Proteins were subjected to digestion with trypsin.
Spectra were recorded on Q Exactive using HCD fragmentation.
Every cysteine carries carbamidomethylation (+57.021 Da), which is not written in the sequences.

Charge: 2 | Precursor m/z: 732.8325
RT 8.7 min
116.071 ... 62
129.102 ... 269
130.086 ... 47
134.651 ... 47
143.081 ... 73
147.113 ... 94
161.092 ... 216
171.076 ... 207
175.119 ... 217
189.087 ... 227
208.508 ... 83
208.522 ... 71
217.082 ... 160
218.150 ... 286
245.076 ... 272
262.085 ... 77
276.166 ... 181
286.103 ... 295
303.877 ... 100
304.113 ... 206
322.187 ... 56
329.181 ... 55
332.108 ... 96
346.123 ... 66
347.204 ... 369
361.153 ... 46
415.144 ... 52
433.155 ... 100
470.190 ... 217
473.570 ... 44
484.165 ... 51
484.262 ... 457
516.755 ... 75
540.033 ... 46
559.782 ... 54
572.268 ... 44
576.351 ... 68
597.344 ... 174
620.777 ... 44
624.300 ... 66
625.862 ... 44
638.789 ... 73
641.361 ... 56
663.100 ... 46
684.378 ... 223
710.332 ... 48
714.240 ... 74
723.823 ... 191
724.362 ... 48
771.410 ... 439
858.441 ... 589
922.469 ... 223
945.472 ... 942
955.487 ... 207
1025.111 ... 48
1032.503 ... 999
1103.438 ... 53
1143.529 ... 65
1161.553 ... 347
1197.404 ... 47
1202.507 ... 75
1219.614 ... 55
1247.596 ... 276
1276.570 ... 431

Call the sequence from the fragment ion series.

Precursor neutral mass is 1463.650 Da (m/z 732.8325, charge state 2+).

The y ions, taken from the C-terminus, build up from water plus a proton (19.018):
y1 175.119: +156.101 = R
y2 276.166: +101.047 = T
y3 347.204: +71.038 = A
y4 484.262: +137.058 = H
y5 597.344: +113.082 = L/I
y6 684.378: +87.034 = S
y7 771.410: +87.032 = S
y8 858.441: +87.031 = S
y9 945.472: +87.031 = S
y10 1032.503: +87.031 = S
y11 1161.553: +129.050 = E
y12 1276.570: +115.017 = D
Delta (MH+ - last y): 188.09 = a gap that fits S + T (order open)

Here is the b series, read from the N-terminus and starting from a proton (1.007):
b2 189.087: +188.080 = a gap that fits G + M, or S + T (order open)
b3 304.113: +115.026 = D
b4 433.155: +129.042 = E

Result: <188.080>DESSSSSLHATR, incomplete where a mass is shown. L = Leu or Ile.

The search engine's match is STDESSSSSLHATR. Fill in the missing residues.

The gap of 188.080 is ST, calculated 188.080.
Peptide mass: 1463.649 Da (calculated).

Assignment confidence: almost certain, 99%
Fragment annotation:
175.119,y1
276.166,y2
347.204,y3
484.262,y4
597.344,y5
684.378,y6
771.410,y7
858.441,y8
945.472,y9
1032.503,y10
516.755,y10^2+
1161.553,y11
1276.570,y12
638.789,y12^2+
189.087,b2
304.113,b3
433.155,b4
1143.529,y11-H2O
572.268,y11-H2O^2+
171.076,b2-H2O
286.103,b3-H2O
415.144,b4-H2O
161.092,a2
723.823,prec-H2O^2+
217.082,internal TD
245.076,internal DE
322.187,internal LHA
332.108,internal DES
346.123,internal TDE